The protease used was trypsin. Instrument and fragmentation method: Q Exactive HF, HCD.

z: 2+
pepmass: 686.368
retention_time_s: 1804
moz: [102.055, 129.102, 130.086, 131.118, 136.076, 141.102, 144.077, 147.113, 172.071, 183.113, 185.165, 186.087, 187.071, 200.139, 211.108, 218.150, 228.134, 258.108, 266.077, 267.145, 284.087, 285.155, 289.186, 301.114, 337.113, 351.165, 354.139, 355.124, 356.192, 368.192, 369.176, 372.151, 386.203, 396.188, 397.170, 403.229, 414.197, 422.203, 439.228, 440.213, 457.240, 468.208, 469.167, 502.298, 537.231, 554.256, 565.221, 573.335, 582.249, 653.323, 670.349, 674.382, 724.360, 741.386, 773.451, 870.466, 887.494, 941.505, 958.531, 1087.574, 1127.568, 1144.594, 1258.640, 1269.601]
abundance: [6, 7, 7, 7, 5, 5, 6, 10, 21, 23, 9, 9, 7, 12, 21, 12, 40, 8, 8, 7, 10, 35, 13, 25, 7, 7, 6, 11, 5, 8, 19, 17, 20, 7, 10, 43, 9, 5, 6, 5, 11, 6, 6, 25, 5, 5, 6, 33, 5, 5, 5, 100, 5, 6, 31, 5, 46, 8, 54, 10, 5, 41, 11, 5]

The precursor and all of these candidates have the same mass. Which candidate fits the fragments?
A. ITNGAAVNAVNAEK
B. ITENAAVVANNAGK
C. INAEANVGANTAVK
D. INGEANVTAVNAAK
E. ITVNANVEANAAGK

Answer: D
b and y ions matched: 5 for A, 2 for B, 4 for C, 16 for D and 2 for E.

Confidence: 0.99
Peak assignments:
mz,ion
147.11,y1
218.15,y2
289.19,y3
403.23,y4
502.30,y5
573.34,y6
674.38,y7
773.45,y8
887.49,y9
958.53,y10
1087.57,y11
1144.59,y12
1258.64,y13
228.13,b2
285.16,b3
414.20,b4
129.10,y1-H2O
130.09,y1-NH3
386.20,y4-NH3
870.47,y9-NH3
941.51,y10-NH3
1127.57,y12-NH3
211.11,b2-NH3
267.15,b3-H2O
396.19,b4-H2O
397.17,b4-NH3
468.21,b5-NH3
582.25,b6-NH3
200.14,a2
144.08,int. NG-CO
172.07,int. NG
186.09,int. AN
187.07,int. GE
258.11,int. GEA
301.11,int. NGE
356.19,int. AVNA
372.15,int. NGEA
102.06,Imm-E